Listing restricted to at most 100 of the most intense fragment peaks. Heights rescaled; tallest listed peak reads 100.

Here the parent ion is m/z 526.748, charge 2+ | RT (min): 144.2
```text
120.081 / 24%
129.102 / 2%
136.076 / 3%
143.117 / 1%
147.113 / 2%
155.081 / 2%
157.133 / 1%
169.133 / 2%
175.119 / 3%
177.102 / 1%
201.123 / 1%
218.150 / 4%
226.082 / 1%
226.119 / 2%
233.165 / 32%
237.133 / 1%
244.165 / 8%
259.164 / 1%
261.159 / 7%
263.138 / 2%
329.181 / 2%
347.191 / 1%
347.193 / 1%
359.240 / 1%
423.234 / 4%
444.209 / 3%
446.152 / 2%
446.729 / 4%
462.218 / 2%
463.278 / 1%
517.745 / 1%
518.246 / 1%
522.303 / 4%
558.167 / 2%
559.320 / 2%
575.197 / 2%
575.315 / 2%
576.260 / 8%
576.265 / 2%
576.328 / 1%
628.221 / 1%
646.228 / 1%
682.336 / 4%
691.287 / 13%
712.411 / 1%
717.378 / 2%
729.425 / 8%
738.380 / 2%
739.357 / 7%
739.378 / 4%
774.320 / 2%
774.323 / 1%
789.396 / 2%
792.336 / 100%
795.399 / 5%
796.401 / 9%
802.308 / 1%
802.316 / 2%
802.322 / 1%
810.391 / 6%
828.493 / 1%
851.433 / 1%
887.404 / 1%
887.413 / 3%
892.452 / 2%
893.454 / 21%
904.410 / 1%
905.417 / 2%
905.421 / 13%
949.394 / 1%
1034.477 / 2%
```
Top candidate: FLTDNDEAK (prob. 99%)
Modified residues: none; Chemical formula: C45H69N11O18; Calculated monoisotopic mass: 1051.4822 Da; Bonds covered: 8 of 8; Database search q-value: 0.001; Measured neutral mass: 1051.481 Da; Residues whose order the peaks leave open: none
Peak annotations: 120.081: immonium F; 129.102: y1-H2O; 147.113: y1; 201.123: y2-NH3; 218.150: y2; 233.165: a2; 261.159: b2; 329.181: y3-H2O; 347.193: y3; 444.209: y4-H2O; 446.152: internal-TDND; 462.218: y4; 517.745: precursor-H2O^2; 518.246: precursor-H2O^2 isotope; 576.260: y5; 691.287: y6; 774.323: y7-H2O; 792.336: y7; 887.413: y8-H2O; 905.421: y8

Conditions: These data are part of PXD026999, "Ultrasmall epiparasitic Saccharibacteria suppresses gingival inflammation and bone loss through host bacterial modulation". Organism of origin: Schaalia odontolytica. Conditions of this sample: material: cell wall; medium: brain heart infusion (BHI) broth; time: 24 h growth; extract: mutanolysin-released cell wall proteins. Protein cleavage by trypsin. Data were collected on Orbitrap Fusion.